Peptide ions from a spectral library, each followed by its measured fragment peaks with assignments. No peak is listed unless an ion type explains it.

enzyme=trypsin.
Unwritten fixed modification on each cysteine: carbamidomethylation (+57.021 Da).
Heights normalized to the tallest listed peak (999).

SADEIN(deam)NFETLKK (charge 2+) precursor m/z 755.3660
403.144	657	b4
488.232	332	a5
489.326	143	y4
516.225	215	b5
610.314	178	y10-NH3++
618.376	281	y5
631.256	256	b6
765.440	176	y6
879.482	364	y7
994.529	225	y8
1218.527	145	b11-NH3
1236.646	281	y10
1351.663	999	y11
1404.706	297	y12-H2O
Estimated probability: 98%

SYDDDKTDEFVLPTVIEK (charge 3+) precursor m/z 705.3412
366.133	17	b3
400.247	40	y7++
470.673	15	b8++
488.303	20	y4
523.311	14	y9++
540.298	12	internal PTVIE
589.347	64	y5
596.186	23	b5
599.723	21	b10-H2O++
608.730	138	b10++
649.264	34	b11-H2O++
658.263	112	b11++
686.404	999	y6
724.286	15	b6
799.488	269	y7
898.559	79	y8
1045.648	11	y9
1069.403	34	b9
1216.474	21	b10
1315.540	24	b11
1428.614	98	b12
1748.890	64	y15
Estimated probability: 99%